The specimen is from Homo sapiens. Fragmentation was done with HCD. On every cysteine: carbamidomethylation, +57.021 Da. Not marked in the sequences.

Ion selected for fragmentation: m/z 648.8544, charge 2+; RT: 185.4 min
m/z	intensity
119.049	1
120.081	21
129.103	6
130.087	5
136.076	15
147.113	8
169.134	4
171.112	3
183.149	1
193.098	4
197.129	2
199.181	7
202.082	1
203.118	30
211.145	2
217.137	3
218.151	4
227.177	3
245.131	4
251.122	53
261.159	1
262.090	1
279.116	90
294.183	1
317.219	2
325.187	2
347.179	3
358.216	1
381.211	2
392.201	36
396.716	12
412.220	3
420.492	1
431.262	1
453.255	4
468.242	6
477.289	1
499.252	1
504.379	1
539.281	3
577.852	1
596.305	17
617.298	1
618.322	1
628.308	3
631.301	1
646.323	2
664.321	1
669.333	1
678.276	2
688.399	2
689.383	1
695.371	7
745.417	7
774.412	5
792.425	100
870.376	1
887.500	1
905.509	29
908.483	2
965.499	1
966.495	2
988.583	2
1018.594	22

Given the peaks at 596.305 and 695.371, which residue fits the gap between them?
Gap of 99.066 observed, consistent with residue mass 99.068 for valine (V).

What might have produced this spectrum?
FMILPVGASSFK (confidence 0.99)

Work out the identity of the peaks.
- Imm-F, 120.081
- y1-H2O, 129.103
- y1-NH3, 130.087
- y1, 147.113
- internal PV-CO, 169.134
- internal LP-CO, 183.149
- internal PV, 197.129
- internal IL-CO, 199.181
- internal LP, 211.145
- internal MI-CO, 217.137
- internal IL, 227.177
- internal MI, 245.131
- a2, 251.122
- b2, 279.116
- y2, 294.183
- internal PVGA, 325.187
- internal MIL, 358.216
- y3, 381.211
- b3, 392.201
- y8²⁺, 396.716
- internal PVGAS, 412.220
- y9²⁺, 453.255
- y4, 468.242
- internal PVGASS, 499.252
- y5, 539.281
- y6, 596.305
- y7, 695.371
- y8-H2O, 774.412
- y8, 792.425
- y9-H2O, 887.500
- y9, 905.509
- y10, 1018.594

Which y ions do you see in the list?
y1, y2, y3, y4, y5, y6, y7, y8, y9 and y10.

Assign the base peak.
It is y8 at m/z 792.425: the last 8 residues (PVGASSFK), charge 1+.

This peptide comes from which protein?
Beta-enolase (ENO3, P13929), residues 168 to 179.